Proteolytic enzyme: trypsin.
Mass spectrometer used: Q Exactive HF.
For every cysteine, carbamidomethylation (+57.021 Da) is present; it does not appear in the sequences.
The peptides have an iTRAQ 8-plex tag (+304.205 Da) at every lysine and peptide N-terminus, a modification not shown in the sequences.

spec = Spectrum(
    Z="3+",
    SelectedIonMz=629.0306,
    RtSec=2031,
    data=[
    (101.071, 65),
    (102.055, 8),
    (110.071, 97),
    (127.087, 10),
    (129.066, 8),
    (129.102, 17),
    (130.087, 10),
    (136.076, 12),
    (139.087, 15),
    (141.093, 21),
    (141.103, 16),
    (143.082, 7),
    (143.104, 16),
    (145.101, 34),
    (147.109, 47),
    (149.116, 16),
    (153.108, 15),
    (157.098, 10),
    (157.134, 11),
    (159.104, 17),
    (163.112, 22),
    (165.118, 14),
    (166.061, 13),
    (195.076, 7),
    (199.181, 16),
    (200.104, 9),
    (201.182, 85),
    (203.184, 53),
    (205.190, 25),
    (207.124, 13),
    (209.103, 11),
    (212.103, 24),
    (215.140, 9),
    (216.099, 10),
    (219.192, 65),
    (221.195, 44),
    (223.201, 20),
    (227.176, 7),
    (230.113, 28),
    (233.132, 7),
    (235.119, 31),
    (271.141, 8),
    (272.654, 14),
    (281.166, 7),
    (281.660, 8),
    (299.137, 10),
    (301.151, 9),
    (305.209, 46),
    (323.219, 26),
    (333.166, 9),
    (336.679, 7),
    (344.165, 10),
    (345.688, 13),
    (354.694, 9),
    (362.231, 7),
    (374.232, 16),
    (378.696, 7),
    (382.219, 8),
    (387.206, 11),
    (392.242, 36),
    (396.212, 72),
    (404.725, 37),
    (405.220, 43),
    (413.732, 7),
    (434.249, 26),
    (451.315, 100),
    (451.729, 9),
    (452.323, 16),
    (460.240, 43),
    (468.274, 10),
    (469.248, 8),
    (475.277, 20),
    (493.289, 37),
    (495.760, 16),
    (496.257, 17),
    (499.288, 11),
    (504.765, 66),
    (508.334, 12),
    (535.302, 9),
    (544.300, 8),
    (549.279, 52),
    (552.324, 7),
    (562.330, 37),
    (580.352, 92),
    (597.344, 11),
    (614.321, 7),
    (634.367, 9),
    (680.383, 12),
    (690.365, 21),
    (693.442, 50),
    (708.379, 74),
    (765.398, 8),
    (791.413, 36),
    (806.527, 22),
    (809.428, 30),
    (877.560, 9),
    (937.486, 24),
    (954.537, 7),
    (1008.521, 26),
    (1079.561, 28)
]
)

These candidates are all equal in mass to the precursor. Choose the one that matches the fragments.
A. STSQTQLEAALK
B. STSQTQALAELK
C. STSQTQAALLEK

Selected: C, STSQTQAALLEK. b and y ion matches: 6 for A, 9 for B and 12 for C.

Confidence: 99%
Peak labels:
ion	m/z
imm(Q)	101.071
imm(E)	102.055
TQA internal	301.151
intact tag	305.209
b1	392.242
y1	451.315
b2-H2O	475.277
b2	493.289
a3	552.324
y2	580.352
a4	680.383
b4-H2O	690.365
y3	693.442
b4	708.379
b5-H2O	791.413
y4	806.527
b5	809.428
y5	877.560
b6	937.486
b7	1008.521
b8	1079.561